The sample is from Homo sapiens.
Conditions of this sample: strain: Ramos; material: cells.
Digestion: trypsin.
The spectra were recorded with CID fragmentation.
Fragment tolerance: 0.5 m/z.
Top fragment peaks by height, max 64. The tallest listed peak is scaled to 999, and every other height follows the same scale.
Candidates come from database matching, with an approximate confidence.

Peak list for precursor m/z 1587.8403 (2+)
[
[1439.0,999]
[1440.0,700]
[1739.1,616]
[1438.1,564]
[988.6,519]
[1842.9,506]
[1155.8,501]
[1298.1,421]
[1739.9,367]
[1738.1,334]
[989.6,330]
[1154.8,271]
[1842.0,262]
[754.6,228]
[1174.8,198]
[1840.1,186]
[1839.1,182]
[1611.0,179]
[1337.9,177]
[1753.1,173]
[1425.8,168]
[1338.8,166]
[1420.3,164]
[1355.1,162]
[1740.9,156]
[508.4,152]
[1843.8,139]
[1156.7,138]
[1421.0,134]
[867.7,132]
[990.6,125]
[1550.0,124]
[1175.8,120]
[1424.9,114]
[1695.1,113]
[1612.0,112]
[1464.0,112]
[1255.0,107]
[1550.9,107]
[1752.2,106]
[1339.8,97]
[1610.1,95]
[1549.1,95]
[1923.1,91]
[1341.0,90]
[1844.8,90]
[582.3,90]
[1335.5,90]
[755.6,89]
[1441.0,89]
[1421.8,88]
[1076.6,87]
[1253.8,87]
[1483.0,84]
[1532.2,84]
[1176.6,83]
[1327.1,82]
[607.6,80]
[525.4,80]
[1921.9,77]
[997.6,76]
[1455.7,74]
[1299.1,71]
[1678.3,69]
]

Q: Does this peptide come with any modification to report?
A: Yes, it has a TMTpro tag on the N-terminus and a TMTpro tag on K25.

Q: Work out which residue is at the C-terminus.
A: Lysine [K].

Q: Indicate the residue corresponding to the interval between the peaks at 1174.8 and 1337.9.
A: A gap of 163.1 fits tyrosine (Y), residue mass 163.1.

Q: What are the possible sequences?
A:
  [+304.2071]-YGGPPPDSVYSGQQPSVGTEIFVGK[+304.2071]	0.99

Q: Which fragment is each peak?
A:
508.4  y2
525.4  b2
607.6  y3
754.6  y4
755.6  y4 isotope
867.7  y5
988.6  b7
989.6  b7 isotope
1154.8  y8
1174.8  b9
1175.8  b9 isotope
1253.8  y9
1337.9  b10
1338.8  b10 isotope
1341.0  y10
1421.0  y11-NH3
1421.8  y11-NH3 isotope
1424.9  b11
1438.1  y11
1549.1  y12-NH3
1610.1  b13
1738.1  b14

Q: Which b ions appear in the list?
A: b2, b7, b9, b10, b11, b13 and b14.

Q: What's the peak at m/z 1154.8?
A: The ion y8 gives the peak at m/z 1154.8; it corresponds to the last 8 residues (GTEIFVGK), charge 1+.

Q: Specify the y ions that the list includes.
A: y2, y3, y4, y5, y8, y9, y10 and y11.